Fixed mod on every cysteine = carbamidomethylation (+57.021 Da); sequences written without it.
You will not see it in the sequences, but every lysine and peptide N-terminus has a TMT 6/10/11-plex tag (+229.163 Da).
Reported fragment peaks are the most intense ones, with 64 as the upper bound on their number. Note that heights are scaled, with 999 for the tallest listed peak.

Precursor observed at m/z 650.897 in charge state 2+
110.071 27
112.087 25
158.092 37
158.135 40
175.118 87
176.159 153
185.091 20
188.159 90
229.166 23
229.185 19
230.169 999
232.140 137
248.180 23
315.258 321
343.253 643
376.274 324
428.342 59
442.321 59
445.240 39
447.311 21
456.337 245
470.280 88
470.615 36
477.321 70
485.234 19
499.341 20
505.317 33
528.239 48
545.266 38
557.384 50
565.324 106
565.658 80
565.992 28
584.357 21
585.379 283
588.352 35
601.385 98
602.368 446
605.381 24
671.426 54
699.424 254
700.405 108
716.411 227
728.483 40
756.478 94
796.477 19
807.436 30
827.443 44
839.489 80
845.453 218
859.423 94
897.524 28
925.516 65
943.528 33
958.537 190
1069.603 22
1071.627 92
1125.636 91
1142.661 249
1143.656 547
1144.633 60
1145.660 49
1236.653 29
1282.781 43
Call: IIENPEK - likely, 75%
Precursor neutral mass: 1299.779 Da
Marked peaks: {"376.274": "y1", "505.317": "y2", "602.368": "y3", "716.411": "y4", "845.453": "y5", "958.537": "y6", "343.253": "b1", "456.337": "b2", "585.379": "b3", "699.424": "b4", "796.477": "b5", "925.516": "b6", "584.357": "y3-H2O", "827.443": "y5-H2O", "315.258": "a1", "428.342": "a2", "557.384": "a3", "671.426": "a4", "897.524": "a6", "230.169": "tag ion"}

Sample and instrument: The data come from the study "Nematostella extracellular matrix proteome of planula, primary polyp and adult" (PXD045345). organism=Nematostella vectensis. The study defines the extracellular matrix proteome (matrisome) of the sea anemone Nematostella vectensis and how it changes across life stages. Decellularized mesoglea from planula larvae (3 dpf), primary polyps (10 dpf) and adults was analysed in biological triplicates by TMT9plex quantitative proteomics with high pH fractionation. Sample details: material: decellularized mesoglea (extracellular matrix). The proteins were cleaved with trypsin. Acquisition instrument: Q Exactive.